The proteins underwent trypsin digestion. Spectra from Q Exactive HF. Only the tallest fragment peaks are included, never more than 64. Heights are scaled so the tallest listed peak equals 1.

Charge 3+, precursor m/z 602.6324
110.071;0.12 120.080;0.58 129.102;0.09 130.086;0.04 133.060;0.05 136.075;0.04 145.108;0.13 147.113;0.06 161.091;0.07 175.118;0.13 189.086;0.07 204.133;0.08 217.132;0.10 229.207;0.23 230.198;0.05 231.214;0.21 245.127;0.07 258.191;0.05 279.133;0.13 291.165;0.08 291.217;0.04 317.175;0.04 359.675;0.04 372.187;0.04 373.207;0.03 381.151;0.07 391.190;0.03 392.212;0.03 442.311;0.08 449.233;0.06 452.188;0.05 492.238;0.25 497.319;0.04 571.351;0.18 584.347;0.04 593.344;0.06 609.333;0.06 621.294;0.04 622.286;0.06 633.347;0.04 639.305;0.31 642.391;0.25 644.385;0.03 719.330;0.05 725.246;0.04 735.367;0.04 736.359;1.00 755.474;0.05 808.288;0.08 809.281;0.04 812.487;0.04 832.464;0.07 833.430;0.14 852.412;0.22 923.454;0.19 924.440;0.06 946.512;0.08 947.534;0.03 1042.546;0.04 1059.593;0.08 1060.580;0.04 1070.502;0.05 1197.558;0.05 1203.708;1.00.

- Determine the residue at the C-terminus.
  R, that is, arginine.

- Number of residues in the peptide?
  Peptide length = 17 residues.

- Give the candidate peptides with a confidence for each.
  TSLAVHGADAFPFTSER
ID confidence: 0.99

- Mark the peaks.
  {"y1": 175.118, "y3": 391.190, "y4": 492.238, "y5": 639.305, "y6": 736.359, "y11": 1197.558, "b2": 189.086, "b4": 373.207, "b6": 609.333, "b9": 852.412, "b10": 923.454, "y5-H2O": 621.294, "y5-NH3": 622.286, "y6-NH3": 719.330, "y6-H2O++": 359.675, "a2": 161.091, "internal FP-CO": 217.132, "internal FP": 245.127, "internal HGAD": 381.151, "imm(H)": 110.071, "imm(F)": 120.080}

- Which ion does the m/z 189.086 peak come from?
  At m/z 189.086 the ion is b2, which denotes the first 2 residues (TS), charge 1+.

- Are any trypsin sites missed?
  There are none.